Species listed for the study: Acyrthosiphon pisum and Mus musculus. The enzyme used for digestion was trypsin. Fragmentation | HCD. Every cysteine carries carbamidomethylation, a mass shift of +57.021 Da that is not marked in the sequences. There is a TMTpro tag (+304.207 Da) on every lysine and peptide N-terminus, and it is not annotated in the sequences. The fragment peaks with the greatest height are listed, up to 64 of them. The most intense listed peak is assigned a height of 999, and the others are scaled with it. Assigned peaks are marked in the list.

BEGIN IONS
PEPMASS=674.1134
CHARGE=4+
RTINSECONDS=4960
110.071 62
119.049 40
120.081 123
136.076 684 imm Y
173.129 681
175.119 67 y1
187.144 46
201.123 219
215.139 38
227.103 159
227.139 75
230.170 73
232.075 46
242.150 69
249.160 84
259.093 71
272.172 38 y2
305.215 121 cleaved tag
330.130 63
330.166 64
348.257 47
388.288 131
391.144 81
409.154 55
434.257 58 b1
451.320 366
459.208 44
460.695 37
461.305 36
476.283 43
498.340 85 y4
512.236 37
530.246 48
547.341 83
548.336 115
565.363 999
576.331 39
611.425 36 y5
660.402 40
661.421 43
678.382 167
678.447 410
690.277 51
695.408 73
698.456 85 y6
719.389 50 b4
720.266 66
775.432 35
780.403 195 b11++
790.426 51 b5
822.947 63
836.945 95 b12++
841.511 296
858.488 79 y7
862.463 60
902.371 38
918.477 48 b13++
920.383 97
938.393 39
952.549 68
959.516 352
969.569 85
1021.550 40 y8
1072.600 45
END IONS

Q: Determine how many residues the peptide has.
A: It has 20 residues.

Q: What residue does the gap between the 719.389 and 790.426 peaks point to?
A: gap=71.037; residue=alanine (A); residue mass=71.037

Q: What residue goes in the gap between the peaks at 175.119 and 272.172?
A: The gap comes to 97.053. The residue that fits is proline (P), residue mass 97.053.

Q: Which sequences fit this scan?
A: EVGEALEERQNIYCSLIIPR (prob. 0.99)